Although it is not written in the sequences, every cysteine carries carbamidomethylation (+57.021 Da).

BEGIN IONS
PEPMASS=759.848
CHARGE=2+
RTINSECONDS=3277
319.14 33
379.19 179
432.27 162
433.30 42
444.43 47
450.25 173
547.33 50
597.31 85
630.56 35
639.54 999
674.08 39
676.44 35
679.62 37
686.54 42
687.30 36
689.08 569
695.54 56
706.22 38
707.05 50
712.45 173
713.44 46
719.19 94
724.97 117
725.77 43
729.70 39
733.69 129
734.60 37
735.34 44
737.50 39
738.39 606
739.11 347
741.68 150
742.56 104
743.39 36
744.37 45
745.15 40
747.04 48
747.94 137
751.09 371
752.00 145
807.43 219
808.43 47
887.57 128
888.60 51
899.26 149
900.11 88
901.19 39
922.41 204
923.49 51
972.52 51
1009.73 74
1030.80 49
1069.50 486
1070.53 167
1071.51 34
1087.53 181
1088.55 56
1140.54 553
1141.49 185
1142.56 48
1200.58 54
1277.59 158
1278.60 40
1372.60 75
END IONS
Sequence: [Carbamyl]-VVHAFDMEDLGDK
Reliability: highly likely
Modifications: carbamylation on the N-terminus | Elemental formula: C65H99N17O23S | Calculated monoisotopic mass: 1517.6820 Da | Share of listed intensity explained: 62% | Protein match: CDGSH iron-sulfur domain-containing protein 1 (Cisd1, Q91WS0) | Taxon: Mus musculus | Measured neutral mass: 1517.681 Da | Order taken from the database: G11-D12
Fragment assignments:
  319.14 y3
  547.33 y5
  676.44 y6
  807.43 y7
  922.41 y8
  1069.50 y9
  1140.54 y10
  1277.59 y11
  639.54 y11^2
  689.08 y12^2
  379.19 b3
  450.25 b4
  597.31 b5
  712.45 b6
  972.52 b8
  1087.53 b9
  1200.58 b10
  1372.60 b12
  432.27 y4 or b4-H2O
  751.09 precursor-H2O^2
  713.44 b6 iso1
  808.43 y7 iso1
  923.49 y8 iso1
  1070.53 y9 iso1
  1088.55 b9 iso1
  1141.49 y10 iso1
  1278.60 y11 iso1

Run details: The sample analysed here came from Mus musculus. Digestion was done with trypsin. Tandem mass spectra were obtained on Orbitrap Fusion ETD by means of CID fragmentation. MS2 resolution: low (0.5 m/z tolerance).